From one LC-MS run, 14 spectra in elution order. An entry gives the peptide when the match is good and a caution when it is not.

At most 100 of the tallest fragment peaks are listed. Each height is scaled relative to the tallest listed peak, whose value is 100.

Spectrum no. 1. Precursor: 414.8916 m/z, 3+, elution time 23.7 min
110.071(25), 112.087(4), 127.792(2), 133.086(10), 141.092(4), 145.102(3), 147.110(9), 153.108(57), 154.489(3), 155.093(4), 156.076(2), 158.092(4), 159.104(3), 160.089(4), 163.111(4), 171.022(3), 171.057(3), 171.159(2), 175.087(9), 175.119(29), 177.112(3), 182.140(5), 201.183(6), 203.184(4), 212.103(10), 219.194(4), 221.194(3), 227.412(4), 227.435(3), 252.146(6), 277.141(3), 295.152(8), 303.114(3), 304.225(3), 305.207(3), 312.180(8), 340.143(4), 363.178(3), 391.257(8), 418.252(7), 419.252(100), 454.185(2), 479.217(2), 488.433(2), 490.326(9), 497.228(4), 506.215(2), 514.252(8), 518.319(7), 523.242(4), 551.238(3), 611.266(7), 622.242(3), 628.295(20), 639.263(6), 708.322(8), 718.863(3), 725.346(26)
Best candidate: (itraq8)-NVPNW(ox)HR
Posterior probability: 0.75
Lower-ranked matches: something else, probability 0.25
Matched peaks: {"y1": 175.119, "y2": 312.180, "y3": 514.252, "y4": 628.295, "y5": 725.346, "y5^2+": 363.178, "b1": 419.252, "b2": 518.319, "y1-17": 158.092, "y2-17": 295.152, "y3-17": 497.228, "y4-17": 611.266, "y5-17": 708.322, "a1": 391.257, "a2": 490.326, "internal-PN": 212.103, "internal-W(ox)H": 340.143, "internal-NW(ox)H": 454.185, "internal-PNW(ox)H": 551.238, "Imm-H": 110.071, "Imm-R-17": 112.087}

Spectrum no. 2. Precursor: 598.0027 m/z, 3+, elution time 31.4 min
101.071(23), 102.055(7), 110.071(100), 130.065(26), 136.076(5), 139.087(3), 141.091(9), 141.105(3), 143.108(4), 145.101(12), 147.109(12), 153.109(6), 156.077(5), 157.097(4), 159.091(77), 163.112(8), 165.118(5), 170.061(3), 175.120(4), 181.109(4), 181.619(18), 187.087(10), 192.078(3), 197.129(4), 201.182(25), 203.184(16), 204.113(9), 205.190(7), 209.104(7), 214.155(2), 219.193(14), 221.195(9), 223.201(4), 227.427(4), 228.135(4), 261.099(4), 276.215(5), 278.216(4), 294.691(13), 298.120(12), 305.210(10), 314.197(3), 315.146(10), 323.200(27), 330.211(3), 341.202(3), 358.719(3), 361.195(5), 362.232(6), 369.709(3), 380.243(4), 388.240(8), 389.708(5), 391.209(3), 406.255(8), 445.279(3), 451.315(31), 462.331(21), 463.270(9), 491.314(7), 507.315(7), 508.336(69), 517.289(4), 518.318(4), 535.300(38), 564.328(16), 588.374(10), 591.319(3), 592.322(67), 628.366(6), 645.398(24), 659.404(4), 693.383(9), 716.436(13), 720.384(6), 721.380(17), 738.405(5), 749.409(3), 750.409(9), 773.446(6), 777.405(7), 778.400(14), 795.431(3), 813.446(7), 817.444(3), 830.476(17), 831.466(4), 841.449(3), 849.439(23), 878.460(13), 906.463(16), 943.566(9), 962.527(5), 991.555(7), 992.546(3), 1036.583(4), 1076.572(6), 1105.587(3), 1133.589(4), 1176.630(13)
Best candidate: (itraq8)-TEWQLNAH(cam)K(itraq8)
Posterior probability: 0.75
Lower-ranked matches: something else, probability 0.25
Matched peaks: {"y1": 451.315, "y2": 645.398, "y2^2+": 323.200, "y3": 716.436, "y3^2+": 358.719, "y4": 830.476, "y5": 943.566, "b1": 406.255, "b2": 535.300, "b3": 721.380, "b4": 849.439, "b5": 962.527, "b6": 1076.572, "y2-17": 628.366, "y4-17": 813.446, "b2-18": 517.289, "a2": 507.315, "a3": 693.383, "p-17^3+": 592.322, "internal-LN": 228.135, "internal-WQ": 315.146, "Imm-Q": 101.071, "Imm-E": 102.055, "Imm-H": 110.071, "Imm-W": 159.091, "tag ion": 305.210}

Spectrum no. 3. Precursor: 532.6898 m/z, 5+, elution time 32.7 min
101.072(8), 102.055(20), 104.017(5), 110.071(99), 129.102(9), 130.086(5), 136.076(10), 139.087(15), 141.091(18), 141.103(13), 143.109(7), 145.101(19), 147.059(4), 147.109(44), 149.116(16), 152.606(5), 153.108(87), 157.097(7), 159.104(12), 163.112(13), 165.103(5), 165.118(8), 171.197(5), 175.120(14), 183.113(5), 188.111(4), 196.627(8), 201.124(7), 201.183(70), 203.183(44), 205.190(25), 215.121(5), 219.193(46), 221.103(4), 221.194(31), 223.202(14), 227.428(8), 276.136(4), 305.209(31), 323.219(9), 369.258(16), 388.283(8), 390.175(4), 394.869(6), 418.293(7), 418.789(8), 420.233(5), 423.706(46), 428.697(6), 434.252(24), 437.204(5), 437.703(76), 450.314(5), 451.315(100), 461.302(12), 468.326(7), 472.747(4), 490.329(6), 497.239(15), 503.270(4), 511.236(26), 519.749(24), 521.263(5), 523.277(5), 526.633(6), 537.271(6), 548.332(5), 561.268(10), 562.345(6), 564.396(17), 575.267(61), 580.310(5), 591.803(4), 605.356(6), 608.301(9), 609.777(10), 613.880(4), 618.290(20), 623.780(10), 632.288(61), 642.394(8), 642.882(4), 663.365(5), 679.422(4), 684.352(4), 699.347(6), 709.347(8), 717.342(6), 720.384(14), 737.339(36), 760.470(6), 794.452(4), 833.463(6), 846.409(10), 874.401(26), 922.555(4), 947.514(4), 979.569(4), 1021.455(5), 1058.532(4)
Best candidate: (itraq8)-EC(pam)EHFQNLGK(itraq8)DDLK(itraq8)
Posterior probability: 0.75
Lower-ranked matches: something else, probability 0.25
Matched peaks: {"y1": 451.315, "y2": 564.396, "y3": 679.422, "y4": 794.452, "y5^2+": 613.880, "y6^2+": 642.394, "b1": 434.252, "b2": 608.301, "b3": 737.339, "b4": 874.401, "b4^2+": 437.703, "b5": 1021.455, "b5^2+": 511.236, "b6^2+": 575.267, "b7^2+": 632.288, "b9^2+": 717.342, "b12^3+": 699.347, "y5-17^2+": 605.356, "b4-18^2+": 428.697, "b7-17^2+": 623.780, "a2": 580.310, "a3": 709.347, "a4": 846.409, "internal-FQN": 390.175, "internal-GK(itraq8)DD": 720.384, "Imm-Q": 101.072, "Imm-E": 102.055, "Imm-H": 110.071, "tag ion": 305.209}

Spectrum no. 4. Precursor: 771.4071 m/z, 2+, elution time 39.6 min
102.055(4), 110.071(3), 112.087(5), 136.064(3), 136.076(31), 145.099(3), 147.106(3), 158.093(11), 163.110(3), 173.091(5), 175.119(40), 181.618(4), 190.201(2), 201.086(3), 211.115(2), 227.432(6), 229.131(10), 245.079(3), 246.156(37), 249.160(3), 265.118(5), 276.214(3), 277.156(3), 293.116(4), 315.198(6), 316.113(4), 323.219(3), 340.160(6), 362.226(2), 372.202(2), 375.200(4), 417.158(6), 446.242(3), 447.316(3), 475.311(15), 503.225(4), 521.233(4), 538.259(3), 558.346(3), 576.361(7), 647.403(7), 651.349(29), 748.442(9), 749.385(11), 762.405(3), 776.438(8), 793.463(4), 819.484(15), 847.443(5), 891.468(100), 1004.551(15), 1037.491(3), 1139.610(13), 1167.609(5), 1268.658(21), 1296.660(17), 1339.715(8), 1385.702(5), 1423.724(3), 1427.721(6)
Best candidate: none found

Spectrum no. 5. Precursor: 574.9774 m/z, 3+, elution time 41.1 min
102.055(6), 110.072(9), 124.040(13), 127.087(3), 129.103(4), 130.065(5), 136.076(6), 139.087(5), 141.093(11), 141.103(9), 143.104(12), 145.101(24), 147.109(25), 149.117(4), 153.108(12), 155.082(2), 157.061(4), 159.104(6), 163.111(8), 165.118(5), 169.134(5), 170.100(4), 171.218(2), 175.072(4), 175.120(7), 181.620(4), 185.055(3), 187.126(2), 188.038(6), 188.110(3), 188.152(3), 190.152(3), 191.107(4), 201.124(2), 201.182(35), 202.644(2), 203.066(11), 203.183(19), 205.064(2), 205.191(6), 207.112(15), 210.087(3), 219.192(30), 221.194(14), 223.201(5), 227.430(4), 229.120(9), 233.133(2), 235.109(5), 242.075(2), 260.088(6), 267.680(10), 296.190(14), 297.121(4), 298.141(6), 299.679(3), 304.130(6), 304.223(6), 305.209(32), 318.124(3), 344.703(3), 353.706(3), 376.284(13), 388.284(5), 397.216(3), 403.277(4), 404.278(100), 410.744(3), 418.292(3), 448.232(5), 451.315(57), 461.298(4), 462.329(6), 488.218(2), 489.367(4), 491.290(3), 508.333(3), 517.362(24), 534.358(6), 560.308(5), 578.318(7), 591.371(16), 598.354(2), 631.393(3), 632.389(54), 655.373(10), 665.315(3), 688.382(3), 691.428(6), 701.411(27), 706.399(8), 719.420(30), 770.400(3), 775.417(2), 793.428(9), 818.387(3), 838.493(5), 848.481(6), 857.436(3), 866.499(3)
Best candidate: (itraq8)-VLDSFSN(deam)GM(ox)K(itraq8)
Posterior probability: 0.90
Lower-ranked matches: n/a
Molecular formula: C61[13C]14H123N17[15N]2O24S
Matched peaks: {"y1": 451.315, "y2": 598.354, "y2^2+": 299.679, "y3": 655.373, "y4": 770.400, "y5": 857.436, "b1": 404.278, "b2": 517.362, "b3": 632.389, "b4": 719.420, "b5": 866.499, "y2-64^2+": 267.680, "y3-64": 591.371, "y4-64": 706.399, "y5-64": 793.428, "b4-18": 701.411, "b5-18": 848.481, "a1": 376.284, "a2": 489.367, "a4": 691.428, "a5": 838.493, "internal-SN(deam)G-18": 242.075, "internal-SN(deam)G": 260.088, "tag ion": 305.209}

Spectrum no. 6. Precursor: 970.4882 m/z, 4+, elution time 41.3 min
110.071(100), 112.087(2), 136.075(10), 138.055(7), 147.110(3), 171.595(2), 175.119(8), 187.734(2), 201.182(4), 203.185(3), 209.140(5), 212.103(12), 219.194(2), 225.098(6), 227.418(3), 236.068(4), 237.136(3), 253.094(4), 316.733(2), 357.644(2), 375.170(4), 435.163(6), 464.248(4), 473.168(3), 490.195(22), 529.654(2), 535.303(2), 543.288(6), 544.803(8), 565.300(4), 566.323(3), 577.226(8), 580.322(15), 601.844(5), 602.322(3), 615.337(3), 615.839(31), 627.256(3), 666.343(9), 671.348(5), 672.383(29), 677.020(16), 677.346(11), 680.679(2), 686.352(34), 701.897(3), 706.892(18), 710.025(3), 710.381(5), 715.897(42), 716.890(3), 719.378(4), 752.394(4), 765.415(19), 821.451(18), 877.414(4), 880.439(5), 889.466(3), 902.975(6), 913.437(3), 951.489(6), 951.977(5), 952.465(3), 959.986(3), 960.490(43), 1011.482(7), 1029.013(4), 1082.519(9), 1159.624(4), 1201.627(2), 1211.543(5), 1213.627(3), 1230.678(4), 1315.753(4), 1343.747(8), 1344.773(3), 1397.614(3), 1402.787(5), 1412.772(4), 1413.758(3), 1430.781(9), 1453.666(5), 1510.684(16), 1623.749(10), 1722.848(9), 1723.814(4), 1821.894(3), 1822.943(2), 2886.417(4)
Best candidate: (itraq8)-TERPVNSAALSPNYDHVVLGGGQEAMDVTTTSTR as its M+1 isotope
Posterior probability: 0.99
Lower-ranked matches: n/a
Molecular formula: C156[13C]7H265N48[15N]O58S; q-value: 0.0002; Protein: Eukaryotic translation initiation factor 3 subunit I (EIF3I, A0A452FJF7)
Matched peaks: {"y1": 175.119, "y4": 464.248, "y5": 565.300, "y6": 666.343, "y7": 765.415, "y8": 880.439, "y9": 1011.482, "y10": 1082.519, "y11": 1211.543, "y14": 1453.666, "y15": 1510.684, "y16": 1623.749, "y17": 1722.848, "y18": 1821.894, "b2": 535.303, "b7^2+": 544.803, "b8": 1159.624, "b8^2+": 580.322, "b9": 1230.678, "b9^2+": 615.839, "b10": 1343.747, "b10^2+": 672.383, "b11": 1430.781, "b11^2+": 715.897, "b13^2+": 821.451, "b14^2+": 902.975, "b15^2+": 960.490, "b16^2+": 1029.013, "b16^3+": 686.352, "b17^3+": 719.378, "b18^3+": 752.394, "b9-17": 1213.627, "b11-18": 1412.772, "b11-17": 1413.758, "b11-18^2+": 706.892, "b15-18^2+": 951.489, "b15-17^2+": 951.977, "a11": 1402.787, "internal-HV-28": 209.140, "internal-PN": 212.103, "internal-DH-28": 225.098, "internal-HV": 237.136, "internal-DH": 253.094, "internal-PNY": 375.170, "internal-PNYD": 490.195, "internal-PNYDH": 627.256, "Imm-H": 110.071, "Imm-R-17": 112.087, "Imm-Y": 136.075}

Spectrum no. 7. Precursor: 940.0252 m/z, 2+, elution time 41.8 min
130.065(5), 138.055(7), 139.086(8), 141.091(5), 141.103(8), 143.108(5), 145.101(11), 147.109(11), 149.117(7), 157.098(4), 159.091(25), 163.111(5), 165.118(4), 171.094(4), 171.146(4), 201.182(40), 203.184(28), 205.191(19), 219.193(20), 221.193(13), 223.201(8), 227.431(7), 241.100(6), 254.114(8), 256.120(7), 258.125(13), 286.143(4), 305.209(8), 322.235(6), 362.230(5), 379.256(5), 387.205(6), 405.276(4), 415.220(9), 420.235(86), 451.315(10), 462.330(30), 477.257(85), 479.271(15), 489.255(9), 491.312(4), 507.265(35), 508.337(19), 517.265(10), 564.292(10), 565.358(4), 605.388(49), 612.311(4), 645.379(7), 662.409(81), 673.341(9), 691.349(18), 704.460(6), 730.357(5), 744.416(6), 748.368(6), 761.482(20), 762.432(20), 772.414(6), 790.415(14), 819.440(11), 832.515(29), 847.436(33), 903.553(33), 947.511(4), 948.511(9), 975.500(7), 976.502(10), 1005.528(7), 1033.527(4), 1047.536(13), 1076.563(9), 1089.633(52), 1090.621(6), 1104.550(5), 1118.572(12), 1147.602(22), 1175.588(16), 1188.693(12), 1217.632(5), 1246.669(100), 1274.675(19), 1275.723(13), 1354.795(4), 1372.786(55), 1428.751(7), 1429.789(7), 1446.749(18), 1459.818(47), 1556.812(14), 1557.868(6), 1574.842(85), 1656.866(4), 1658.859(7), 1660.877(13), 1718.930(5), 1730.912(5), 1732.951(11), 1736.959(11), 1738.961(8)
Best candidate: no confident match

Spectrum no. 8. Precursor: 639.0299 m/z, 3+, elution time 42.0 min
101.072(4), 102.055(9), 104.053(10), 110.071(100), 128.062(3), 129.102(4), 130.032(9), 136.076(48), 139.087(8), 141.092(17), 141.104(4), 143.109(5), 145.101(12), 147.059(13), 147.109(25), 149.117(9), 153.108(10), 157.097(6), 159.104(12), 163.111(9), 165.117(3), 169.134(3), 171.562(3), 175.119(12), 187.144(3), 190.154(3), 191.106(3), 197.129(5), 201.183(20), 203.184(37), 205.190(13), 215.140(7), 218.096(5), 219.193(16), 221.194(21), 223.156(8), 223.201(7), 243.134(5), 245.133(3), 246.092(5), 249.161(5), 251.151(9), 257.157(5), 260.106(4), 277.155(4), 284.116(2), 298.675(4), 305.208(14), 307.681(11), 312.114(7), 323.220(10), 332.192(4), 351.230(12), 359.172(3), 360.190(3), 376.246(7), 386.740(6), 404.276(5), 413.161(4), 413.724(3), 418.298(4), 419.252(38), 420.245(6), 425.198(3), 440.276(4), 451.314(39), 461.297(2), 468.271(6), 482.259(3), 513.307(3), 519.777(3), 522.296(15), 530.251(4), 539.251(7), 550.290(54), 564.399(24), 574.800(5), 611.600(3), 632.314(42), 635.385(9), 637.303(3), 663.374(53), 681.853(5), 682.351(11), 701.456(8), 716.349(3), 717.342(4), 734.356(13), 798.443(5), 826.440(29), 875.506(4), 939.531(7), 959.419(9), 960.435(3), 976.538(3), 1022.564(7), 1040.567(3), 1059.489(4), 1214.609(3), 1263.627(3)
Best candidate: (itraq8)-NMIYITC(pam)HLK(itraq8)
Posterior probability: 0.90
Lower-ranked matches: n/a
Molecular formula: C72[13C]14H143N21[15N]2O21S2; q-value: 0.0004; Protein: Zona pellucida sperm-binding protein 3 (ZP3, A0A452FKU4)
Matched peaks: {"y1": 451.314, "y2": 564.399, "y3": 701.456, "y3^2+": 351.230, "y4": 875.506, "y5": 976.538, "b1": 419.252, "b2": 550.290, "b3": 663.374, "b4": 826.440, "b5": 939.531, "b6": 1040.567, "b7": 1214.609, "b6-18": 1022.564, "a2": 522.296, "a3": 635.385, "a4": 798.443, "internal-IY": 277.155, "Imm-M": 104.053, "Imm-H": 110.071, "Imm-Y": 136.076, "tag ion": 305.208}

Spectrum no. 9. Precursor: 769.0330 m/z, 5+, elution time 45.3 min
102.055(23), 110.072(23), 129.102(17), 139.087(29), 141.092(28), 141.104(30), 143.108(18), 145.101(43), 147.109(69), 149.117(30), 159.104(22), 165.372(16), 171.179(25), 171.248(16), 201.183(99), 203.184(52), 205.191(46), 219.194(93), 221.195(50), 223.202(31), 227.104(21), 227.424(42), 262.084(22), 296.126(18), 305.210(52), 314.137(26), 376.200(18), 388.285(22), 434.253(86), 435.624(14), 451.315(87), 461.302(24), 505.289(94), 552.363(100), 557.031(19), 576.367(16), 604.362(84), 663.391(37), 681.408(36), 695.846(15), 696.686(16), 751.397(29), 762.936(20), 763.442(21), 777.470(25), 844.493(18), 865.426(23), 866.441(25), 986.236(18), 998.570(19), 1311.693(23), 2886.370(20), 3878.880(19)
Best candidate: (itraq8)-EAVM(ox)NINK(itraq8)PESLFK(itraq8)PTN(deam)GFLETK(itraq8)
Posterior probability: 0.90
Lower-ranked matches: n/a
Molecular formula: C145[13C]28H282N40[15N]4O50S
Matched peaks: {"y1": 451.315, "y2": 552.363, "y3": 681.408, "y6": 998.570, "y9": 1311.693, "b1": 434.253, "b2": 505.289, "b3": 604.362, "b4": 751.397, "b5": 865.426, "b8^2+": 762.936, "y3-18": 663.391, "y4-17": 777.470, "a3": 576.367, "Imm-E": 102.055, "tag ion": 305.210, "b8^2+ isotope": 763.442}

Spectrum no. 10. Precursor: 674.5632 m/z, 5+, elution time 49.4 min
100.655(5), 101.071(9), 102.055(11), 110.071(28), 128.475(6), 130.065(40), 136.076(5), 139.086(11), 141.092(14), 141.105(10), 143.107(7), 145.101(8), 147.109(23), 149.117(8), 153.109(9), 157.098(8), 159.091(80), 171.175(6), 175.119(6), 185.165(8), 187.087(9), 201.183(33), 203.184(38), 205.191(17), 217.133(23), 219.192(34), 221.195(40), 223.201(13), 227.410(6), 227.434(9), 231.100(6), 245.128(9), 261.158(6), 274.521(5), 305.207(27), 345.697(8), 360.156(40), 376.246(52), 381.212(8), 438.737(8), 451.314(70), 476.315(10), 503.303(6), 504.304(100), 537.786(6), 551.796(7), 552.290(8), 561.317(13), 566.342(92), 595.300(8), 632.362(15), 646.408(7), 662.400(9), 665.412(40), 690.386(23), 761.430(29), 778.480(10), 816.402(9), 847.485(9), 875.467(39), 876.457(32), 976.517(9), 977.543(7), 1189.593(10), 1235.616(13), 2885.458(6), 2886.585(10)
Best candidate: (itraq8)-AQWANPFDPSK(itraq8)TEEGSSFLVDK(itraq8) as its M+3 isotope
Posterior probability: 0.90
Lower-ranked matches: n/a
Molecular formula: C131[13C]21H233N36[15N]3O46; Protein: Thyroxine-binding globulin (SERPINA7, A0A452EC15)
Matched peaks: {"y1": 451.314, "y2": 566.342, "y3": 665.412, "y4": 778.480, "b1": 376.246, "b2": 504.304, "b3": 690.386, "b4": 761.430, "b5": 875.467, "b12^2+": 976.517, "a2": 476.315, "a3": 662.400, "internal-PF-28": 217.133, "internal-PF": 245.128, "internal-FL": 261.158, "internal-PFD": 360.156, "Imm-Q": 101.071, "Imm-E": 102.055, "Imm-W": 159.091}

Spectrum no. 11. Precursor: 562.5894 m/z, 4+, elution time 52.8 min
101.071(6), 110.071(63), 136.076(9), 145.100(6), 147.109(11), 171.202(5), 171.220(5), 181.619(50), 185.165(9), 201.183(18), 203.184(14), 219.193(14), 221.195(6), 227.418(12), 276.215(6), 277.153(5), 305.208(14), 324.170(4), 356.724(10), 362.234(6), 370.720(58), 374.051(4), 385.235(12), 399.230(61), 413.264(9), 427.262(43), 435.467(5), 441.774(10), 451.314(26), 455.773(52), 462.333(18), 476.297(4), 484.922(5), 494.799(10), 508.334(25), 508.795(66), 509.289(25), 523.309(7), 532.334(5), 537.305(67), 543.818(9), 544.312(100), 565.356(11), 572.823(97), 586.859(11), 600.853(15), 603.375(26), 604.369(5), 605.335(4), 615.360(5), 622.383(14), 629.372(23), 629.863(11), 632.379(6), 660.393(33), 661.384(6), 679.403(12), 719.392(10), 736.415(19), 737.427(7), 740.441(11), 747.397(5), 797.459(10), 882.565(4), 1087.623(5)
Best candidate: unknown

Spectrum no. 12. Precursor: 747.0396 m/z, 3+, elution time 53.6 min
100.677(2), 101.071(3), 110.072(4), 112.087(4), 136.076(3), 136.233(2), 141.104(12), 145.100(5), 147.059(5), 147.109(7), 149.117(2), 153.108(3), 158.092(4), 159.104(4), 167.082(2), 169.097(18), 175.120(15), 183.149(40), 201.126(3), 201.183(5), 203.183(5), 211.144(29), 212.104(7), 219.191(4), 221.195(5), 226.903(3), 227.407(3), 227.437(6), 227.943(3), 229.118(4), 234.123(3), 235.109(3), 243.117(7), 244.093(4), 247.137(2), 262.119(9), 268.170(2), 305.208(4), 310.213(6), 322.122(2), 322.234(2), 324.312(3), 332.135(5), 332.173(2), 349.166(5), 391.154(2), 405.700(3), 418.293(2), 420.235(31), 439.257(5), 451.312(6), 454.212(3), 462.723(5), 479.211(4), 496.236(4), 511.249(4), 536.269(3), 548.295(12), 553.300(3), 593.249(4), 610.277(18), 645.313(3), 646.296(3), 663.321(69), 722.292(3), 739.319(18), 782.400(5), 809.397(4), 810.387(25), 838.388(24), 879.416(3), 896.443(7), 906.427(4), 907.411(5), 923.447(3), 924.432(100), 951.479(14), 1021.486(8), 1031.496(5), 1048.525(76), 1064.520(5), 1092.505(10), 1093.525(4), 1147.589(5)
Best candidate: (itraq8)-DQDFNPAVPLVENFC(pam)R
Posterior probability: 0.90
Lower-ranked matches: n/a
Molecular formula: C92[13C]7H151N26[15N]O30S; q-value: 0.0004; Protein: Prothrombin (F2, A0A452FX21)
Matched peaks: {"y1": 175.120, "y2": 349.166, "y3": 496.236, "y4": 610.277, "y5": 739.319, "y6": 838.388, "y7": 951.479, "y8": 1048.525, "y9": 1147.589, "b1": 420.235, "b2": 548.295, "b3": 663.321, "b4": 810.387, "b5": 924.432, "b6": 1021.486, "b7": 1092.505, "y1-17": 158.092, "y2-17": 332.135, "y3-17": 479.211, "y4-17": 593.249, "y5-17": 722.292, "y8-17": 1031.496, "b3-18": 645.313, "b3-17": 646.296, "b5-18": 906.427, "b5-17": 907.411, "a4": 782.400, "a5": 896.443, "internal-PA-28": 141.104, "internal-PA": 169.097, "internal-PL-28": 183.149, "internal-PL": 211.144, "internal-NP": 212.104, "internal-VE": 229.118, "internal-FN-28": 234.123, "internal-QD": 244.093, "internal-FN": 262.119, "internal-VPL": 310.213, "internal-FC(pam)": 322.122, "internal-PLVE": 439.257, "internal-PLVEN": 553.300, "Imm-Q": 101.071, "Imm-R-17": 112.087}

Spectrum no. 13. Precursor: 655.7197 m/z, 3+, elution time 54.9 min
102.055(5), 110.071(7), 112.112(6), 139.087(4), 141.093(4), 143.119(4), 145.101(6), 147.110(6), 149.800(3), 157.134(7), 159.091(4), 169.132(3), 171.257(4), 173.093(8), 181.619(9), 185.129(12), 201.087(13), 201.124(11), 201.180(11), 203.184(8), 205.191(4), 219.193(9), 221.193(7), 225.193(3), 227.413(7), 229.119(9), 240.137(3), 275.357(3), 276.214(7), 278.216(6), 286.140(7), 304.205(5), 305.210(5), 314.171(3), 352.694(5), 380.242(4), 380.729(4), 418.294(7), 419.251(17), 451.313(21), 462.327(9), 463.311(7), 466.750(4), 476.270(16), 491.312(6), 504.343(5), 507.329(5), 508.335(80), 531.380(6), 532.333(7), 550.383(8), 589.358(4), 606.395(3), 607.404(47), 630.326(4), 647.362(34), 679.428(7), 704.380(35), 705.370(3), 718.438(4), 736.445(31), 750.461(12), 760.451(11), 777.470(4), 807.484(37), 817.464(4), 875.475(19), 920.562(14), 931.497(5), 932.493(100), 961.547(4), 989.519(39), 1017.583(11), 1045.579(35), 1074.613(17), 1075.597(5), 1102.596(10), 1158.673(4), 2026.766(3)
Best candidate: (itraq8)-NLDLDGIIAE(cam)VK(itraq8)
Posterior probability: 0.50
Lower-ranked matches: something else, probability 0.50
Matched peaks: {"y1": 451.313, "y2": 550.383, "y3": 736.445, "y4": 807.484, "y5": 920.562, "b1": 419.251, "b2": 532.333, "b3": 647.362, "b4": 760.451, "b5": 875.475, "b6": 932.493, "b7": 1045.579, "b8": 1158.673, "y3-18": 718.438, "y6-18^2+": 508.335, "b3-17": 630.326, "a2": 504.343, "a7": 1017.583, "internal-IA-28": 157.134, "internal-IA": 185.129, "internal-LD-28": 201.124, "internal-LD": 229.119, "internal-E(cam)V": 286.140, "tag ion": 305.210}

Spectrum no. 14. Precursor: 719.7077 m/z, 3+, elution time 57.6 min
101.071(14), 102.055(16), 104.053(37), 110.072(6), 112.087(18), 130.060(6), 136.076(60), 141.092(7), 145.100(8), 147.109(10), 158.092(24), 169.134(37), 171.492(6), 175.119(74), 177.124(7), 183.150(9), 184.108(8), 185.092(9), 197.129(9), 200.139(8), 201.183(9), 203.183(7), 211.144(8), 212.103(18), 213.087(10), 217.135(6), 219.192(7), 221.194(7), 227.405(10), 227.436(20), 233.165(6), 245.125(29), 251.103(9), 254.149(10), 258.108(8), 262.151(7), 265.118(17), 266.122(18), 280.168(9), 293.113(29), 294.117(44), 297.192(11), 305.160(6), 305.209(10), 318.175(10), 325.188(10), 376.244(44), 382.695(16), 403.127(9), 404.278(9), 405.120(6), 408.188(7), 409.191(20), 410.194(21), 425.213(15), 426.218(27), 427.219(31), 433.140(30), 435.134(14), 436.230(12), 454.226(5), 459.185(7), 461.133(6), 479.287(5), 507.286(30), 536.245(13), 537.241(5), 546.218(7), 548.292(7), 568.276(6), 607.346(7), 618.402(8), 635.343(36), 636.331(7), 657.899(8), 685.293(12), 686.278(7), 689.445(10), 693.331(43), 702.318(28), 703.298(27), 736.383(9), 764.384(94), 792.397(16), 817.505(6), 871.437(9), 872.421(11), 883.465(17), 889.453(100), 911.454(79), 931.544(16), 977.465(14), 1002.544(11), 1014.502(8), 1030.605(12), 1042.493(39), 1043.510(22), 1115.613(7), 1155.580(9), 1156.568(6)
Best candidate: (itraq8)-AMQEFMILPVGAENFR
Posterior probability: 0.99
Lower-ranked matches: n/a
Molecular formula: C90[13C]7H153N24[15N]O26S2; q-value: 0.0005; Specificity: one end was not made by the enzyme
Matched peaks: {"y1": 175.119, "y3": 436.230, "y6": 693.331, "y7": 792.397, "y8": 889.453, "y9": 1002.544, "y10": 1115.613, "b1": 376.244, "b2": 507.286, "b3": 635.343, "b4": 764.384, "b5": 911.454, "b6": 1042.493, "b7": 1155.580, "y1-17": 158.092, "y2-17": 305.160, "y8-18": 871.437, "y8-17": 872.421, "a2": 479.287, "a3": 607.346, "a5": 883.465, "a6": 1014.502, "internal-PVG": 254.149, "internal-GAE": 258.108, "internal-PVGA": 325.188, "internal-PVGAE": 454.226, "Imm-Q": 101.071, "Imm-E": 102.055, "Imm-M": 104.053, "Imm-R-17": 112.087, "tag ion": 305.209}

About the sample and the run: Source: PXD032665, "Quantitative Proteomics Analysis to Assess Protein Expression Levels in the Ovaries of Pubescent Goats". Taxonomy: Capra hircus. The sample: strain: Anhui white goat; material: ovary; itraq mix: prepubertal and pubertal ovaries. Proteins were subjected to digestion with trypsin. The mass spectrometer used for acquisition was Q Exactive HF.